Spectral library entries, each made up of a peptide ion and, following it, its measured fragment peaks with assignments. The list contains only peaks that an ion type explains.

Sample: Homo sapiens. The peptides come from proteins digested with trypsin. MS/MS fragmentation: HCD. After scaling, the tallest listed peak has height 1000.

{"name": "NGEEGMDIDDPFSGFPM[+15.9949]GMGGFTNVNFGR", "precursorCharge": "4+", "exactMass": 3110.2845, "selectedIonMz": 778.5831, "mz": [493.255,750.844,120.082,807.416,706.368,592.324,1076.390,1068.529,379.211,733.245,232.142,742.337,718.845,301.116,217.135,741.839,846.335,618.220,430.159,536.256,245.097,1011.509,961.362,332.162,954.487,1256.594,601.198,433.158,172.073,1058.380,829.316,476.230,216.099,314.152,459.172,824.380,201.125,1464.569,828.320,245.130,547.202,229.120,600.208,1051.510,175.120,689.341,715.233,221.130,344.148,249.125,284.088,716.227,231.116], "ab": [1000,891,697,524,514,432,403,360,278,222,216,206,181,175,169,153,150,141,132,130,129,128,116,115,113,103,100,99,96,93,91,88,85,78,78,71,70,65,65,63,60,57,57,56,54,54,53,52,52,51,51,50,48], "annotation": ["y4","y14(2+)","imm(F)","y7","y6","y5","b10","y10","y3","b7","y2","y14-17(2+)","y14-64(2+)","b3","int PF-28","y14-18(2+)","b8","b6","b4","int PFSGF","int PM[+15.9949]","y9","b9","int PFS","y8","y12","b6-17","int PM[+15.9949]GM","b2","b10-18","b8-17","y4-17","int TN","int PFS-18","int DIDD","y15(2+)","int DI-28","b14","b8-18","int PF","int PM[+15.9949]GMGG","int DI","b6-18","y10-17","y1","y6-17","b7-18","int FT-28","int DID","int FT","b3-17","b7-17","int FT-18"]}
ID confidence: 0.90
Could also be: NGEEGMDIDDPFSGFPMGM[+15.9949]GGFTNVNFGR [0.10]